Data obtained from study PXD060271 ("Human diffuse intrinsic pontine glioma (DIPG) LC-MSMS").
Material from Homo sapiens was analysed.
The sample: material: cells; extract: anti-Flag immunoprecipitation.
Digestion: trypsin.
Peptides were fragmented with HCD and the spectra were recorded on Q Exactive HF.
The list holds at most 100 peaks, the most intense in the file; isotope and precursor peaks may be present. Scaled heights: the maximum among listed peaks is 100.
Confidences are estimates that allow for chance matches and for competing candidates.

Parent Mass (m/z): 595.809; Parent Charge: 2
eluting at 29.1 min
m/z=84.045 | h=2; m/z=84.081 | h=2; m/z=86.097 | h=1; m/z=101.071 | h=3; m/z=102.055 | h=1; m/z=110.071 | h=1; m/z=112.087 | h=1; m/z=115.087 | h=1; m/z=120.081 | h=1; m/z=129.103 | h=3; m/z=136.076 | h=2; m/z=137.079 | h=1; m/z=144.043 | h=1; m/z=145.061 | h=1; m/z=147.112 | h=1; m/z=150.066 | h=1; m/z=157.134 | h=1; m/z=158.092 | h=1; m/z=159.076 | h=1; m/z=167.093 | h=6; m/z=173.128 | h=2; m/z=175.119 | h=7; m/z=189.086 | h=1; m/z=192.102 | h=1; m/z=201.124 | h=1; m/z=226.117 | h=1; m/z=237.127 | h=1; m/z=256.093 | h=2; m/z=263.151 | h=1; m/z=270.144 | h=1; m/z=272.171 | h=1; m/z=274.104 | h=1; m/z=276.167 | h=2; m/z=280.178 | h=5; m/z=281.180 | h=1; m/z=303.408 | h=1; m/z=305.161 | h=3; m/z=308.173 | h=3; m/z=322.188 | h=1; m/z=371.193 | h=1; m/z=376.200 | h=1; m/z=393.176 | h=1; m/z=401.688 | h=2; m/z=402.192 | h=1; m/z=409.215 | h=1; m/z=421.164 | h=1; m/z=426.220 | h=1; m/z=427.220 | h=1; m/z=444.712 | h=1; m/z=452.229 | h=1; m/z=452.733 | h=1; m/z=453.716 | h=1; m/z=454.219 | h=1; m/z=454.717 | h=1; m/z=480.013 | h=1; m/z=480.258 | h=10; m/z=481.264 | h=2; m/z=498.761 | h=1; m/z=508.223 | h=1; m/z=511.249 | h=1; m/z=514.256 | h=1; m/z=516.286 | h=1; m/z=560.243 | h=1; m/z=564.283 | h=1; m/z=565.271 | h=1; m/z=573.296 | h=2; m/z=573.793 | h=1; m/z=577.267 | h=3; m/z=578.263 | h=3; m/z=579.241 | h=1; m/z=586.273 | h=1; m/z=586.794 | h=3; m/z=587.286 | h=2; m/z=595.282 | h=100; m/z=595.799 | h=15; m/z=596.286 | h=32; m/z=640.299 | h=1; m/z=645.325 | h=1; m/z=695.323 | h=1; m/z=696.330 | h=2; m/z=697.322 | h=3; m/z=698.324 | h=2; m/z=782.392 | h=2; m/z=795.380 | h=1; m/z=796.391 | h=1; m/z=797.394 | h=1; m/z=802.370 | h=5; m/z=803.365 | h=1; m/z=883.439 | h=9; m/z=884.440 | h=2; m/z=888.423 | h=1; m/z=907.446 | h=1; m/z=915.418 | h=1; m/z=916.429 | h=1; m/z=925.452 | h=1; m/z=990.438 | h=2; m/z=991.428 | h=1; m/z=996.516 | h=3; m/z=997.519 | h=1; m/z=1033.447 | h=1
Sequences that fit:
1. H(cam)LTHENVQR [75%]
2. (cam)-HLTHENVQR [15%]
These differ only in where the modification sits.
Organism: Homo sapiens
Measured neutral mass: 1189.603 Da
Assignments for the first candidate:
175.119 → y1+
516.286 → y4+
645.325 → y5+
782.392 → y6+
883.439 → y7+
996.516 → y8+
498.761 → y8++
308.173 → b2+
409.215 → b3+
888.423 → b7+
444.712 → b7++
158.092 → y1-NH3+
167.093 → a1+
280.178 → a2+
586.794 → parent-H2O++
587.286 → parent-NH3++
595.799 → parent++
84.045 → Imm-E-H2O
86.097 → Imm-L/I
101.071 → Imm-Q
102.055 → Imm-E
110.071 → Imm-H
112.087 → Imm-R-NH3
281.180 → a2+ M+1
884.440 → y7+ M+1
997.519 → y8+ M+1